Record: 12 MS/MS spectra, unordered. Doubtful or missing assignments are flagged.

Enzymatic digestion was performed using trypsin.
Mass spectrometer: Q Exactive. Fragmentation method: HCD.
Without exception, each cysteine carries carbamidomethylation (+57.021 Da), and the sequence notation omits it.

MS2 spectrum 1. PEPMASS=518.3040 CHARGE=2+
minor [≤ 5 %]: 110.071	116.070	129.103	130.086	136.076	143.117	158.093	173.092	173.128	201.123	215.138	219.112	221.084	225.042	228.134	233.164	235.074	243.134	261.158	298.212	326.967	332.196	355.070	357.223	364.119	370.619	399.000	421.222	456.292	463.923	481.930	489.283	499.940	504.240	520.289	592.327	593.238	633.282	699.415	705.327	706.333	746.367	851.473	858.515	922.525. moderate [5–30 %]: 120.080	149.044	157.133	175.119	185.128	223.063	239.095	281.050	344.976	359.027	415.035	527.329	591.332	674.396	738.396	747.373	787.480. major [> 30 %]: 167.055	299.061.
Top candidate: IAIFAVVM(ox)R (confidence 0.90)
PTMs: oxidation on M8
Mass error: -1.2 ppm
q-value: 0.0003
Neutral mass: 1034.593 Da
Ion assignments: y6-CH4SO = 674.396, b2 = 185.128, y5-CH4SO = 527.329, a2 = 157.133, y1 = 175.119, y6 = 738.396, y5 = 591.332, Imm-F = 120.080, y7-CH4SO = 787.480, y8-CH4SO = 858.515, y4 = 520.289, y4-CH4SO = 456.292, b3 = 298.212, y3-CH4SO = 357.223, y8 = 922.525, y3 = 421.222, y1-NH3 = 158.093, y7 = 851.473

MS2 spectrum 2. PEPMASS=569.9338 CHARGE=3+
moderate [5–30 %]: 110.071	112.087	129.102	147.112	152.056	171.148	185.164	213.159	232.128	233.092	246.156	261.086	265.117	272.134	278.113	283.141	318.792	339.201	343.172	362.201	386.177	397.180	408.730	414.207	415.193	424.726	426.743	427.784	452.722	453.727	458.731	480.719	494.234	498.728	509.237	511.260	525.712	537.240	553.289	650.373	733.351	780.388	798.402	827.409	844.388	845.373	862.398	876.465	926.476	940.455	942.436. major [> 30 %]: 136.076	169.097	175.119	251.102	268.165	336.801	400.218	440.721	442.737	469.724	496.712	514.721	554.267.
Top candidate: QGGPQDANPEAIM(ox)HAR (confidence 0.65)
Neutral mass: 1706.780 Da
Ion assignments: y10-H2O++ = 554.267, y1 = 175.119, y2 = 246.156, Imm-R-NH3 = 112.087, Imm-H = 110.071, y8-CH4SO = 876.465, y6-CH4SO = 650.373, y8 = 940.455, y13++ = 733.351

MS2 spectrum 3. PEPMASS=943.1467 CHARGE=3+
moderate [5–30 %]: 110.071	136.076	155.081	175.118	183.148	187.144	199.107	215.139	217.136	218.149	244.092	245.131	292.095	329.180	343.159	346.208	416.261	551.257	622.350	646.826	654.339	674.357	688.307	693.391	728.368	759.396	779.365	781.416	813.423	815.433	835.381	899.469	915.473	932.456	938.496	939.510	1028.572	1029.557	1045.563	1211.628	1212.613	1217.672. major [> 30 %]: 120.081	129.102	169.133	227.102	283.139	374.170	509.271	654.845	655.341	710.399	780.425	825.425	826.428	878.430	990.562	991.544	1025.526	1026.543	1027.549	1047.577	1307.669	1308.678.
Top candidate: LMPEFWQFPTVSM(ox)GLGPISAIYQAK (confidence 0.90)
PTMs: oxidation on M13
Mass error: +2.0 ppm
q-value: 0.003
Neutral mass: 2826.418 Da
Ion assignments: y10 = 1047.577, Imm-F = 120.081, y7 = 780.425, y9 = 990.562, y16++ = 826.428, y4 = 509.271, internal-PEF = 374.170, y1-H2O = 129.102, y6 = 693.391, a2 = 217.136, internal-PEFWQ = 688.307, y12 = 1217.672, y10-H2O = 1029.557, internal-SM(ox)G = 292.095, y3-NH3 = 329.180, y5 = 622.350, y13-NH3++ = 674.357, y3 = 346.208, y2 = 218.149, Imm-Y = 136.076, b2 = 245.131

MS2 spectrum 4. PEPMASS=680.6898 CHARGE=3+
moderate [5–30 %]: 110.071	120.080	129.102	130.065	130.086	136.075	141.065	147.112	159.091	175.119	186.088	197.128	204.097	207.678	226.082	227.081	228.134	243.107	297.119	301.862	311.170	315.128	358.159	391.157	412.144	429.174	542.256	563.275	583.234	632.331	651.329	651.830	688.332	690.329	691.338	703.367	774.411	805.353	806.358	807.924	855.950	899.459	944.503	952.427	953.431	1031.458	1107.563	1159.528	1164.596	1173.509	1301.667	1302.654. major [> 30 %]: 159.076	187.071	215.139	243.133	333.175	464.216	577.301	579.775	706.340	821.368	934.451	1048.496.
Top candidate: LESPGGVVHGYGLAASQLER (confidence 0.99)
PTMs: none
Mass error: +1.9 ppm
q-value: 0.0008
Neutral mass: 2039.048 Da
Ion assignments: a2 = 215.139, b2 = 243.133, y11 = 1164.596, Imm-Y = 136.075, y18++ = 899.459, y12 = 1301.667, y17++ = 855.950, y1 = 175.119, y7 = 774.411, y9 = 944.503, y6 = 703.367, internal-PGGV = 311.170, y12++ 13C = 651.830, Imm-H = 110.071, y12++ = 651.329, y5 = 632.331, y10 = 1107.563

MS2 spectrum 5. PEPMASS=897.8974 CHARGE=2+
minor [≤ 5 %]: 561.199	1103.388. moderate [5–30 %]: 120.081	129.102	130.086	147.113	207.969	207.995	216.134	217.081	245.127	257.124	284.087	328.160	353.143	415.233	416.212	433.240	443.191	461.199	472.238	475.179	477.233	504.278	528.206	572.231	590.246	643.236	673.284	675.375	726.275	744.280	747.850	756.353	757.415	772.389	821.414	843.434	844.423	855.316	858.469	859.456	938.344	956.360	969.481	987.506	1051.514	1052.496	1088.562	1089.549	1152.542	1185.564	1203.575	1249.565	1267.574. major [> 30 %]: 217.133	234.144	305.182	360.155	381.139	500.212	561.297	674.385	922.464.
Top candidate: (pyro)-QGDPFDTETM(ox)IGAQASK (confidence 0.99)
PTMs: cyclisation to pyroglutamate on the N-terminus and oxidation on M10
Mass error: +1.4 ppm
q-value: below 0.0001
Neutral mass: 1793.780 Da
Ion assignments: internal-DPF = 360.155, b4 = 381.139, y6 = 561.297, internal-PF-CO = 217.133, a5 = 500.212, y3 = 305.182, y2 = 234.144, y7 = 674.385, y9 = 922.464, b5 = 528.206, y4 = 433.240, y9-CH4SO = 858.469, y12 = 1267.574, y12-CH4SO = 1203.575, y11 = 1152.542, y1 = 147.113, b7 = 744.280, y1-H2O = 129.102, y11-CH4SO = 1088.562, y5 = 504.278, a4 = 353.143, y10 = 1051.514, y8-CH4SO = 757.415, y8 = 821.414, b6 = 643.236, y4-NH3 = 416.212, internal-PF = 245.127, y10-CH4SO = 987.506, Imm-F = 120.081, y12-H2O = 1249.565, b9-H2O = 956.360, internal-DT = 217.081, internal-PFDTE = 590.246, y14++ = 756.353, y1-NH3 = 130.086, internal-PFDT = 461.199, b8-H2O = 855.316, b7-H2O = 726.275, internal-DPFD = 475.179, internal-GAQ = 257.124, b3 = 284.087, y2-H2O = 216.134, y14-NH3++ = 747.850, internal-GAQA = 328.160, y4-H2O = 415.233, b10-H2O = 1103.388

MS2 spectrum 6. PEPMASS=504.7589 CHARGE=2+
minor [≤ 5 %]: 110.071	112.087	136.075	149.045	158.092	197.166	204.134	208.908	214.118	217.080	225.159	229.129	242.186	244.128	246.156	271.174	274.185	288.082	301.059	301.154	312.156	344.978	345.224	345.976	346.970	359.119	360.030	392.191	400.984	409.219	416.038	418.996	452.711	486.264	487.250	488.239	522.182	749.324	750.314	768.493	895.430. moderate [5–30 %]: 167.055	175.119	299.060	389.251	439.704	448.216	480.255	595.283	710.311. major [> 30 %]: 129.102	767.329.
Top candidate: LKGDDAYAR (confidence 0.99)
PTMs: none
Mass error: -0.4 ppm
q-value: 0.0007
Neutral mass: 1007.503 Da
Ion assignments: y7 = 767.329, y8++ = 448.216, y4 = 480.255, y5 = 595.283, y1 = 175.119, y8-NH3++ = 439.704, y6 = 710.311, y8 = 895.430, b2 = 242.186, internal-GDDA = 359.119, b2-NH3 = 225.159, y1-NH3 = 158.092, y2 = 246.156, y3 = 409.219, y3-NH3 = 392.191, y2-NH3 = 229.129, Imm-Y = 136.075, y7-H2O = 749.324, internal-GDD = 288.082, Imm-R-NH3 = 112.087

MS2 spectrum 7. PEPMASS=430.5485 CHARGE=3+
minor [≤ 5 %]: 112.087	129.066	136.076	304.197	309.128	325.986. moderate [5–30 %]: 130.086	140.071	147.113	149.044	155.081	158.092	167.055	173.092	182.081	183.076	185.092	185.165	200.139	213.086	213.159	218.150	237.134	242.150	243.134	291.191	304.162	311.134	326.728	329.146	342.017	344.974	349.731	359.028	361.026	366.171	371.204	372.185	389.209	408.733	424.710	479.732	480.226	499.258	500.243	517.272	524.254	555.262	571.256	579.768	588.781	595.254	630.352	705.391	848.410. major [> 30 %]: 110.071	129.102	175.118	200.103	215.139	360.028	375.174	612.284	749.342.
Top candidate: IEAQVHGGGHER (confidence 0.99)
PTMs: none
Mass error: -2.8 ppm
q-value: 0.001
Neutral mass: 1288.624 Da
Ion assignments: y6 = 612.284, y7 = 749.342, y7++ = 375.174, Imm-H = 110.071, a2 = 215.139, internal-AQ = 200.103, y1 = 175.118, y8 = 848.410, internal-EAQ-H2O = 311.134, y10++ = 524.254, internal-EAQ = 329.146, b2 = 243.134, y8++ = 424.710, y5 = 555.262, y11++ = 588.781, y11-H2O++ = 579.768, y4-H2O = 480.226, internal-VH = 237.134, y1-NH3 = 158.092, y9-H2O++ = 479.732, y7-H2O++ = 366.171, y6-NH3 = 595.254, y2 = 304.162, internal-HGGG = 309.128, Imm-R-NH3 = 112.087

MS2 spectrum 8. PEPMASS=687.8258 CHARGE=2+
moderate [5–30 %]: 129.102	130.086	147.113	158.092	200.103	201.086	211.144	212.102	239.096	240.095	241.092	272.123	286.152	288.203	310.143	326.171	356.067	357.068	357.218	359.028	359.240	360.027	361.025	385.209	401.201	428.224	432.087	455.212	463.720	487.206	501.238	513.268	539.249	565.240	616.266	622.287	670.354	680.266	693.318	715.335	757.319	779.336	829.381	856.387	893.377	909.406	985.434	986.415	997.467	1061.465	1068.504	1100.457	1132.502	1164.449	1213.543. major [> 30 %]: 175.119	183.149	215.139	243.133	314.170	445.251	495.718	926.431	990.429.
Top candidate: IEAAPNVDM(ox)NER (confidence 0.90)
PTMs: oxidation on M9
Mass error: +9.1 ppm
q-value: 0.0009
Neutral mass: 1373.637 Da
Ion assignments: b2 = 243.133, b3 = 314.170, y8-CH4SO = 926.431, y8 = 990.429, y8++ = 495.718, a2 = 215.139, y1 = 175.119, y10-CH4SO = 1068.504, internal-PN = 212.102, y4-CH4SO = 501.238, y5 = 680.266, y6 = 779.336, y9-CH4SO = 997.467, y7 = 893.377, y8-CH4SO++ = 463.720, y4 = 565.240, y2-H2O = 286.152, y10 = 1132.502, internal-EAA = 272.123, y8-NH3++ = 487.206, y7-CH4SO = 829.381, b4 = 385.209, y6-CH4SO = 715.335, y5-CH4SO = 616.266, y9 = 1061.465, internal-EA = 201.086, y1-NH3 = 158.092

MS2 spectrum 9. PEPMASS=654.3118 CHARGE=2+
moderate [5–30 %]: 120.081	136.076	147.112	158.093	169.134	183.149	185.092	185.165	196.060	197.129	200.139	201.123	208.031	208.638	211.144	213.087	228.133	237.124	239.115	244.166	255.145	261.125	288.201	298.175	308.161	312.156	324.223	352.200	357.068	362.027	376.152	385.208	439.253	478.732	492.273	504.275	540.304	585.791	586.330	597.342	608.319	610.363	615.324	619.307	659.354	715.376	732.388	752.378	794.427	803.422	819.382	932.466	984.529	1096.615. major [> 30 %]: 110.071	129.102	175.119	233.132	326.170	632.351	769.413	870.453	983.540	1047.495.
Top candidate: M(ox)IDEAIDESLR (confidence 0.99)
PTMs: oxidation on M1
Mass error: +1.2 ppm
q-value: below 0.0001
Neutral mass: 1306.609 Da
Ion assignments: a2 = 233.132, y9 = 1047.495, y1 = 175.119, y8 = 932.466, y5 = 619.307, y6 = 732.388, y4 = 504.275, y7 = 803.422, b2 = 261.125, b2-CH4SO = 197.129, y2 = 288.201, b3 = 376.152, b3-CH4SO = 312.156, y1-NH3 = 158.093

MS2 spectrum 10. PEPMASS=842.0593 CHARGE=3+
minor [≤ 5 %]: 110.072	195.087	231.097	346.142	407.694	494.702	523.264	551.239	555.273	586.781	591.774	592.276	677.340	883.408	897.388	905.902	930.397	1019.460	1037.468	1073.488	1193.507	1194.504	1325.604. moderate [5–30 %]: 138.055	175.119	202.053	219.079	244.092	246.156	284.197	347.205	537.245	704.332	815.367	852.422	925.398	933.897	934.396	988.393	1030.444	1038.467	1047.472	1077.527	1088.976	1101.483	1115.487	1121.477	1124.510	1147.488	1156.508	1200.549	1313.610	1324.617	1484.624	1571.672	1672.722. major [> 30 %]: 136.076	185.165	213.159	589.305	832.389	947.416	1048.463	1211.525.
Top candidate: LVAM(ox)GGIGHTSCLYTDQDNQTAR (confidence 0.99)
PTMs: oxidation on M4
Mass error: +3.1 ppm
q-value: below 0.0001
Neutral mass: 2523.156 Da
Ion assignments: a2 = 185.165, y9 = 1048.463, b2 = 213.159, y7 = 832.389, y8 = 947.416, y5 = 589.305, y10 = 1211.525, Imm-Y = 136.076, y6 = 704.332, b3 = 284.197, y21++ = 1156.508, y7-NH3 = 815.367, y21-CH4SO++ = 1124.510, y1 = 175.119, y19++ = 1047.472, y3 = 347.205, y13 = 1571.672, internal-AM(ox) = 219.079, y14 = 1672.722, y2 = 246.156, b12 = 1200.549, y16++ 13C = 934.396, y19-H2O++ = 1038.467, y11 = 1324.617, y9-H2O = 1030.444, y21-H2O++ = 1147.488, internal-DQ = 244.092, y16++ = 933.897, y16-NH3++ = 925.398, b12-H2O++ 13C = 592.276, b12-H2O++ = 591.774, internal-GH = 195.087, y10-NH3 = 1194.504, y7-H2O++ = 407.694, Imm-H = 110.072, y10-H2O = 1193.507, y8-NH3 = 930.397

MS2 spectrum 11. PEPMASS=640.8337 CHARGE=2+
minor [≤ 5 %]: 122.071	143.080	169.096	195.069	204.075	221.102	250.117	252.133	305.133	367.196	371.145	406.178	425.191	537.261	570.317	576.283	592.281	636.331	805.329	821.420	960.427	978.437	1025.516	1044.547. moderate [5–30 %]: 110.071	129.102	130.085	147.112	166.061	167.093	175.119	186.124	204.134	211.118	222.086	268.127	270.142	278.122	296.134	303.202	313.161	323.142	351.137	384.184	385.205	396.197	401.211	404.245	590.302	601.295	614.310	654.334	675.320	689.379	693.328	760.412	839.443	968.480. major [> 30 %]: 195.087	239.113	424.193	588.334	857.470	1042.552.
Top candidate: THGQPATPSTVGK (confidence 0.99)
PTMs: none
Mass error: +0.6 ppm
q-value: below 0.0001
Neutral mass: 1279.653 Da
Ion assignments: b2 = 239.113, y9 = 857.470, y6 = 588.334, b4 = 424.193, y11 = 1042.552, internal-HG = 195.087, y2 = 204.134, b3 = 296.134, internal-HG-CO = 167.093, y1-H2O = 129.102, b7 = 693.328, a4 = 396.197, Imm-H = 110.071, a2 = 211.118, y1 = 147.112, y7 = 689.379, y3 = 303.202, b7-H2O = 675.320, y2-H2O = 186.124, b3-H2O = 278.122, y12++ = 590.302, y1-NH3 = 130.085, y4 = 404.245, internal-HGQ = 323.142, y8 = 760.412, internal-PSTV = 385.205, internal-PAT = 270.142, y11-NH3 = 1025.516, internal-PATP = 367.196, b4-H2O = 406.178, b2-H2O = 221.102, b6 = 592.281, internal-PA = 169.096, y6-H2O = 570.317, internal-PAT-H2O = 252.133

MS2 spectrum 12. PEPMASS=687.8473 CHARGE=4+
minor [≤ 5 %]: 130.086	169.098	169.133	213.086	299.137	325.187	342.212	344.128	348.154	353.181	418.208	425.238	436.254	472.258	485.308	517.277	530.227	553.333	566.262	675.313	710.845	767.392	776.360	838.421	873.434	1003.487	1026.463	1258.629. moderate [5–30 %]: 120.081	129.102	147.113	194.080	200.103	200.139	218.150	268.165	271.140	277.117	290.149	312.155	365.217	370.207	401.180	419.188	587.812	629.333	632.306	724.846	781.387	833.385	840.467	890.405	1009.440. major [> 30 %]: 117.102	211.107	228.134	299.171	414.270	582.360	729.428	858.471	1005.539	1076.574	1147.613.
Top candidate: KGAEQM(ox)NSFKPDVIIALGGGSPMDAAK (confidence 0.90)
PTMs: oxidation on M6
Mass error: -0.8 ppm
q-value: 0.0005
Neutral mass: 2747.360 Da
Ion assignments: y10 = 890.405, b14++ = 781.387, b3-H2O++ = 120.081, b13++ = 724.846, y2 = 218.150, y9 = 833.385, y6 = 632.306, y2-H2O = 200.139, y1 = 147.113, y1-H2O = 129.102, b9 = 1009.440, y8 = 776.360, b12++ = 675.313, b2-NH3 = 169.098, y11 = 1003.487, y1-NH3 = 130.086